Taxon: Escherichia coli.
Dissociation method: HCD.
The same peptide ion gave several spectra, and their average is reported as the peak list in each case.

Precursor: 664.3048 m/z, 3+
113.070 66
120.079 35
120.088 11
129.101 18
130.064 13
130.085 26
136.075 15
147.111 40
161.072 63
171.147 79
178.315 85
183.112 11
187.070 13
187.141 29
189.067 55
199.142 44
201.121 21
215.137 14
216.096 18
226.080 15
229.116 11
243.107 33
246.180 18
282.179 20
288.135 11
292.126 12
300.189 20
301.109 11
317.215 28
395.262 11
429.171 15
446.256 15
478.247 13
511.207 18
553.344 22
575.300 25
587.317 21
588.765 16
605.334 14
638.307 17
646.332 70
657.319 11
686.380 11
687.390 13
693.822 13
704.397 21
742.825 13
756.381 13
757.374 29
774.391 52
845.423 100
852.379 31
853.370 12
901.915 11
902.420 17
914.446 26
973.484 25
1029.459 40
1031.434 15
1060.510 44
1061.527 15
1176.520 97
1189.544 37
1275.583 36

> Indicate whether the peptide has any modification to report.
No modification to report.

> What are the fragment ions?
147.111 (y1 +K), 246.180 (y2 +V), 317.215 (y3 +A), 553.344 (y5 +HV), 914.446 (y8 +DMD), 1029.459 (y9 +D), 1176.520 (y10 +F), 588.765 (y10++), 1275.583 (y11 +V), 638.307 (y11++), 852.379 (y15++), 901.915 (y16++ +V), 189.067 (b2 +GM), 288.135 (b3 +V), 129.101 (y1-H2O), 130.085 (y1-NH3), 300.189 (y3-NH3), 693.822 (y12-NH3++), 161.072 (a2), 301.109 (internal GEN), 429.171 (internal GENQ), 120.079 (immonium F), 902.420 (y16++ iso1)

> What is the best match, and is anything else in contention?
GMVGENQVFDDMDHVAVK [99%]

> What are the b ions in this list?
b2 and b3.

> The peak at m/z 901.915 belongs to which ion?
m/z 901.915: y16++, the last 16 residues (VGENQVFDDMDHVAVK), charge 2+.

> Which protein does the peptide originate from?
4-deoxy-L-threo-5-hexosulose-uronate ketol-isomerase (kduI, Q46938), residues 258 to 275.